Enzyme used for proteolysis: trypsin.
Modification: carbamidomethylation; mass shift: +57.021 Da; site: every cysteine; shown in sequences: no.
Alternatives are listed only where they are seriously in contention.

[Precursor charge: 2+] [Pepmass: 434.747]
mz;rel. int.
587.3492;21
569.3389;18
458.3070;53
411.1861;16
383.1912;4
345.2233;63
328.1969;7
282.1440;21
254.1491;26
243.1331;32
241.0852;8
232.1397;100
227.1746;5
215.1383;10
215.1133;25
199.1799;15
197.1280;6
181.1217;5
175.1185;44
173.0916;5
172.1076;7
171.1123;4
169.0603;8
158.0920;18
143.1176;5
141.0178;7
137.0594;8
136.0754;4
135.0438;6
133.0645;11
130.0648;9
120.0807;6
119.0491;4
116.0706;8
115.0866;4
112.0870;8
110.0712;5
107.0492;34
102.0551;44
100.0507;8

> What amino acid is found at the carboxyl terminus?
R (arginine).

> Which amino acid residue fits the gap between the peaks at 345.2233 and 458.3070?
The gap amounts to 113.0837; the matching residue is leucine or isoleucine (L/I) at residue mass 113.0841.

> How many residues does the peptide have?
Number of residues: 8.

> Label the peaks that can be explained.
175.1185 [y(1)], 232.1397 [y(2)], 345.2233 [y(3)], 458.3070 [y(4)], 587.3492 [y(5)], 169.0603 [b(2)], 282.1440 [b(3)], 411.1861 [b(4)], 158.0920 [y(1)-NH3], 215.1133 [y(2)-NH3], 328.1969 [y(3)-NH3], 569.3389 [y(5)-H2O], 254.1491 [a(3)], 383.1912 [a(4)], 143.1176 [internal GL-CO], 171.1123 [internal GL], 199.1799 [internal LI-CO], 215.1383 [internal LE-CO], 227.1746 [internal LI], 243.1331 [internal LE], 102.0551 [immonium E], 112.0870 [immonium R-NH3]

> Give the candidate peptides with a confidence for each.
(pyro)-QGLELIGR (99%)

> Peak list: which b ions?
b2, b3 and b4.

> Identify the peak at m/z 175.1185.
The ion y(1) accounts for m/z 175.1185: the last residue (R), charge 1+.

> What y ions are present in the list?
y1, y2, y3, y4 and y5.

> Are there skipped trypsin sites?
No missed sites.